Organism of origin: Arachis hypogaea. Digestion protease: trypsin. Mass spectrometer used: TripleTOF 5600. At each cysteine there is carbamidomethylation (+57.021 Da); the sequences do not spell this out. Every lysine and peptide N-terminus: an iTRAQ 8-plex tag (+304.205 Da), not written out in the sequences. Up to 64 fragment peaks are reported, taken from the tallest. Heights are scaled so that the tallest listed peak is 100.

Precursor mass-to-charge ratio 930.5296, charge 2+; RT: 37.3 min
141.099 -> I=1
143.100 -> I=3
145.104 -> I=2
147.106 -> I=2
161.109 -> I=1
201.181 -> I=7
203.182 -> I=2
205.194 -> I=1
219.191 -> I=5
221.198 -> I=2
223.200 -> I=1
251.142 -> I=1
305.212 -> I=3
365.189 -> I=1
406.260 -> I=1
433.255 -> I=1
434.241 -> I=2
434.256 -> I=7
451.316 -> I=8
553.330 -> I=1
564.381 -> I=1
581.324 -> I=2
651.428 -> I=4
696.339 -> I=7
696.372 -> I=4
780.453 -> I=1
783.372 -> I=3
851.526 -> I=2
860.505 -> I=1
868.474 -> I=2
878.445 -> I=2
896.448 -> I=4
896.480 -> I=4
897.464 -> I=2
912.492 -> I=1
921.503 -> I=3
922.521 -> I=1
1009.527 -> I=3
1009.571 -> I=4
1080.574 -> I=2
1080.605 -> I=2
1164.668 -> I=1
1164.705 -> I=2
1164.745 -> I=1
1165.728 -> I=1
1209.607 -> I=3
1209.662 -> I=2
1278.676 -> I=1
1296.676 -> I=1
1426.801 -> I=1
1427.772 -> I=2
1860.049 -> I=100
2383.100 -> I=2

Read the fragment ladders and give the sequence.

Precursor: m/z 930.5296; charge: 2+; neutral mass: 1859.045 Da.

The y ladder begins at 19.018 (water plus a proton) and is read from the C-terminus:
y1 451.316: +432.298 = K(+304.21)
y3 651.428: +200.112 = a gap that could be L/I + S, or T + V
y5 851.526: +200.098 = a gap that could be A + E, or L/I + S, or T + V
The whole peptide (MH+) lies 1008.53 above the last y ion, matching an open gap

b series (read from the N-terminus; start 1.007, a proton):
b1 434.256: +433.249 = E with the terminal +304.21
b2 581.324: +147.068 = F
b3 696.339: +115.015 = D
b4 783.372: +87.033 = S
b ion 1080.574: +297.202 = an open gap
b ion 1209.607: +129.033 = E
Delta mass, final b ion to full peptide (MH+ minus water): 632.43 = an open gap

Given the precursor mass, the b ion at 783.372 and the y ion at 851.526 break bonds that are 226.16 apart: perhaps L/I + L/I
Given the precursor mass, the b ion at 1080.574 and the y ion at 851.526 break bonds that are 71.04 apart: A

Sequence with mass gaps: EFDS<gap 226.16>AE<gap 200.112>K.

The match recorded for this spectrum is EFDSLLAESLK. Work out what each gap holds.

- LL: calculated 226.168, observed 226.16
- SL: calculated 200.116, observed 200.112
Its calculated mass is 1859.050 Da, and the precursor gives 1859.045.

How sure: secure, 99%
Explained peaks: y1 = 451.316 | y3 = 651.428 | y5 = 851.526 | y8 = 1164.705 | y10 = 1426.801 | b1 = 434.256 | b2 = 581.324 | b3 = 696.339 | b4 = 783.372 | b5 = 896.480 | b6 = 1009.571 | b7 = 1080.574 | b8 = 1209.607 | b9 = 1296.676 | b5-H2O = 878.445 | b9-H2O = 1278.676 | a1 = 406.260 | a2 = 553.330 | precursor = 1860.049 | whole tag = 305.212